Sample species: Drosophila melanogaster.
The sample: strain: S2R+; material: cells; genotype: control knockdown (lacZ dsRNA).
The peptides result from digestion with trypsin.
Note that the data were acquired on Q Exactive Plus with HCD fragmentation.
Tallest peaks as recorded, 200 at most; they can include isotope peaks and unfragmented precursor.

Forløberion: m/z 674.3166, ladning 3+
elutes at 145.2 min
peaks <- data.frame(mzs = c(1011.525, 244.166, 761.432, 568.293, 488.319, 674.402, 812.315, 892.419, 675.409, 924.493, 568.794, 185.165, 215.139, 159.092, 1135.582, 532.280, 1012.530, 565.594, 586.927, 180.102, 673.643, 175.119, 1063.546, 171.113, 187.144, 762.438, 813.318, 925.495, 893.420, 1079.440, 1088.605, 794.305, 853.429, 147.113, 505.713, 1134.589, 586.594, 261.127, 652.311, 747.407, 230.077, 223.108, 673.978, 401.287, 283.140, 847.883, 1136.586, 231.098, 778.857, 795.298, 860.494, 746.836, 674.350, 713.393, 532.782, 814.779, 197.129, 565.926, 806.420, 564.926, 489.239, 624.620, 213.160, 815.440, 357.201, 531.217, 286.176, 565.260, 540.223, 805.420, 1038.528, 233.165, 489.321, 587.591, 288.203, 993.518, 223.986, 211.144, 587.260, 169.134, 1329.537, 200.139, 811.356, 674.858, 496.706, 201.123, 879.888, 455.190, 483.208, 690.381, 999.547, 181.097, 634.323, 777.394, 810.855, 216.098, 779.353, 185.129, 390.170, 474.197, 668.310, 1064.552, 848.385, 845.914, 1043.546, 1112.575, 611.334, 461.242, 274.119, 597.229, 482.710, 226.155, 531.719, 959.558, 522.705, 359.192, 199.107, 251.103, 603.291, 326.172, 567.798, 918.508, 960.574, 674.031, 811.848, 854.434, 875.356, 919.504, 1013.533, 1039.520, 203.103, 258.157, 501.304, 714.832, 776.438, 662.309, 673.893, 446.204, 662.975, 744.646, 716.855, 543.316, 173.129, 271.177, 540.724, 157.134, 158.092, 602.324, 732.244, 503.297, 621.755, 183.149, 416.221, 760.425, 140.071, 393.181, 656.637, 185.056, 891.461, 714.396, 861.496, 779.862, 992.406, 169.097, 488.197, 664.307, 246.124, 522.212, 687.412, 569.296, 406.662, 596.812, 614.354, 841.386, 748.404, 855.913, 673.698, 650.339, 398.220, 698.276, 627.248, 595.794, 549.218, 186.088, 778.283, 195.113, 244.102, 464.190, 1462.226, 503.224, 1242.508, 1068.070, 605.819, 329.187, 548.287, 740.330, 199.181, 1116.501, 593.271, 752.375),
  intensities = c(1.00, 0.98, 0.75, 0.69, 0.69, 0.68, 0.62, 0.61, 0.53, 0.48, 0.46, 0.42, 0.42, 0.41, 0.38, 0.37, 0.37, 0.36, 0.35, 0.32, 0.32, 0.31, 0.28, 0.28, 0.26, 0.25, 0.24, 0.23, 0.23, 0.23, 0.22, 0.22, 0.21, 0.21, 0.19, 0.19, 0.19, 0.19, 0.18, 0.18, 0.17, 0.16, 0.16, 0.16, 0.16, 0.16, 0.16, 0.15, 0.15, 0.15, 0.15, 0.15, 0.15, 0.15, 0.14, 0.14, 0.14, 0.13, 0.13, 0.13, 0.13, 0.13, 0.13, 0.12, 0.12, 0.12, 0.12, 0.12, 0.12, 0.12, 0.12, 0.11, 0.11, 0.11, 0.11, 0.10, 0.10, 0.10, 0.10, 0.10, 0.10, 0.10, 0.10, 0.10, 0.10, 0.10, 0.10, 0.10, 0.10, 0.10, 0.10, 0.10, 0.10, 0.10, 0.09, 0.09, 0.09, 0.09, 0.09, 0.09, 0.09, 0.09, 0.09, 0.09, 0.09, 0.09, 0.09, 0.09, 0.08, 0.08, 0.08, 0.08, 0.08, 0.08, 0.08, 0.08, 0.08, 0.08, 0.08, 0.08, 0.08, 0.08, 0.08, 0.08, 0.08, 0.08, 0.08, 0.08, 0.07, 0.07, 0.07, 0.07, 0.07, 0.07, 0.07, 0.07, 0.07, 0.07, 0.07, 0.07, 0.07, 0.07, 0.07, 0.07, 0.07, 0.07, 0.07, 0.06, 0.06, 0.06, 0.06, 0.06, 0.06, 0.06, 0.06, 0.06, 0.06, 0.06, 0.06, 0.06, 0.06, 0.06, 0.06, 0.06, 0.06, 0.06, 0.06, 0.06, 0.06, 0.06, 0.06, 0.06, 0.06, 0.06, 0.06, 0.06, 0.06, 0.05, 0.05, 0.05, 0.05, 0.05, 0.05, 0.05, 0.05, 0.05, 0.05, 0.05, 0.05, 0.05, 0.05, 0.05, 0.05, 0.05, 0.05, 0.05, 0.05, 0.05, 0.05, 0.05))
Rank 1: DNTEHTNPTSYSWSILR
Match confidence: secure, 99%
Molecular formula: C87H129N25O31
Intensity explained: 28%
Backbone bonds with an ion: 13 of 16
From protein: Uncharacterized protein DmX (Rbcn-3A, Q24593)
Protein positions: 2873-2889
Protein's organism: Drosophila melanogaster
Peak assignments: 175.119 is y1+ | 288.203 is y2+ | 401.287 is y3+ | 488.319 is y4+ | 761.432 is y6+ | 924.493 is y7+ | 1011.525 is y8+ | 1112.575 is y9+ | 845.914 is y14++ | 230.077 is b2+ | 597.229 is b5+ | 698.276 is b6+ | 812.315 is b7+ | 406.662 is b7++ | 455.190 is b8++ | 505.713 is b9++ | 158.092 is y1-NH3+ | 271.177 is y2-NH3+ | 329.187 is y5-NH3++ | 993.518 is y8-H2O+ | 794.305 is b7-H2O+ | 795.298 is b7-NH3+ | 992.406 is b9-H2O+ | 496.706 is b9-H2O++ | 1079.440 is b10-H2O+ | 540.223 is b10-H2O++ | 1242.508 is b11-H2O+ | 621.755 is b11-H2O++ | 1329.537 is b12-H2O+ | 668.310 is precursor-H2O+++ | 159.092 is imm W | 489.321 is y4+ isotope | 540.724 is b10-H2O++ isotope | 762.438 is y6+ isotope | 813.318 is b7+ isotope | 925.495 is y7+ isotope | 1012.530 is y8+ isotope | 1013.533 is y8+ 2nd isotope
Likely interfering peptide: IVPGQYFAIDPK (2+, m/z 674.37): 147.113 is y1+ | 213.160 is b2+ | 244.166 is y2+ | 359.192 is y3+ | 543.316 is y5+ | 690.381 is y6+ | 805.420 is b7+ | 1038.528 is y9+ | 1135.582 is y10+